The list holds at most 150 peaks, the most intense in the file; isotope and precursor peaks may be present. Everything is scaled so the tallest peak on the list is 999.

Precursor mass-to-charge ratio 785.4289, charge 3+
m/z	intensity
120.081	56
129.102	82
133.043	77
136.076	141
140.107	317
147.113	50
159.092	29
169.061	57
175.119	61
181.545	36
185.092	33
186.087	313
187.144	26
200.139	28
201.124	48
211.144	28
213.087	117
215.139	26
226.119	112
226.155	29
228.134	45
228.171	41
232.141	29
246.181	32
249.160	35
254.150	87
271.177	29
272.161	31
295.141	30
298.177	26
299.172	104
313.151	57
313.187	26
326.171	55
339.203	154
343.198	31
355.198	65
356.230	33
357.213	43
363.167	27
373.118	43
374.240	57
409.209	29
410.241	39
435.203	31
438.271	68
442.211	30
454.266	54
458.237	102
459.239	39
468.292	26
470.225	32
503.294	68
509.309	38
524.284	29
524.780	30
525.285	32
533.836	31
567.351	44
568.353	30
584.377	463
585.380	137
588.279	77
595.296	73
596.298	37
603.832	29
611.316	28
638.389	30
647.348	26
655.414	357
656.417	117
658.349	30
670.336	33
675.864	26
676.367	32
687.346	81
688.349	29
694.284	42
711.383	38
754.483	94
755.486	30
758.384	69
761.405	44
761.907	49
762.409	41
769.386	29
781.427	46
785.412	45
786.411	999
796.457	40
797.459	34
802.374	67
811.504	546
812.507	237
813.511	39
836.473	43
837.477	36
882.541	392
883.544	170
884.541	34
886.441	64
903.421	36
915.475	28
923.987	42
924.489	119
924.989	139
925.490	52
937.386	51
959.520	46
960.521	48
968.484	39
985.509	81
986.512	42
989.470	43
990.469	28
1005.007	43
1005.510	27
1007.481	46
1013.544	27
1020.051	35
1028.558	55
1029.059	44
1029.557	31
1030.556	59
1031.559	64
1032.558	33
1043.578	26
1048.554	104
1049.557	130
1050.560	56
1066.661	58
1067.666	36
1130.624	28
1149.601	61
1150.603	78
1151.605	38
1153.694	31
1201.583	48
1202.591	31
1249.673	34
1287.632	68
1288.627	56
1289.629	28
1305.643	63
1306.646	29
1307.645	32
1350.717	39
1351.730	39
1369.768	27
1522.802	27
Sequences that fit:
1) ANLPQSFQVDTSK[Propionyl]AGVAPLQVK [90%]
Monoisotopic mass: 2353.2642 Da
Error: +0.3 ppm
Matched intensity: 50%
Neutral mass: 2353.265 Da
Peak labels: 811.504 y8, 584.377 y5, 882.541 y9, 655.414 y6, 186.087 b2, 812.507 y8 isotope, 883.544 y9 isotope, 339.203 LPQ internal, 585.380 y5 isotope, 656.417 y6 isotope, 226.119 PQ internal, 299.172 b3, 754.483 y7, 254.150 SK[Propionyl]-H2O internal, 129.102 y1-H2O, 985.509 b9, 687.346 PQSFQV internal, 588.279 PQSFQ internal, 758.384 b7, 438.271 PLQV internal, 886.441 b8, 1066.661 y10, 374.240 y3, 313.151 PQS internal, 169.061 b2-NH3, 120.081 F immonium, 1028.558 y19++, 147.113 y1, 1201.583 b11, 228.134 NL internal, 567.351 y5-NH3, 1029.059 y19++ isotope, 357.213 y3-NH3, 986.512 b9 isotope, 228.171 y2-H2O, 813.511 y8 2nd isotope, 410.241 APLQ internal, 968.484 b9-NH3, 1067.666 y10 isotope, 1020.051 y19-NH3++, 884.541 y9 2nd isotope, 356.230 y3-H2O, 246.181 y2, 533.836 y10++, 343.198 SK[Propionyl]A internal, 272.161 SK[Propionyl] internal, 1202.591 b11 isotope, 1153.694 y11, 1029.557 y19++ 2nd isotope, 295.141 PQS-H2O internal, 755.486 y7 isotope, 638.389 y6-NH3, 568.353 y5-NH3 isotope, 271.177 a3, 524.284 b5, 688.349 PQSFQV internal isotope, 200.139 NL-CO internal, 611.316 b6, 211.144 LP internal, 1369.768 y13, 363.167 QSF internal, 313.187 K[Propionyl]AG internal

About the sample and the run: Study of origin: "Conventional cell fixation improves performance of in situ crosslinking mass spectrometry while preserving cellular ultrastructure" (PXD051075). Species in the dataset: Escherichia coli and Homo sapiens. Digestion protease: trypsin. Instrument and fragmentation method: Orbitrap Eclipse, HCD.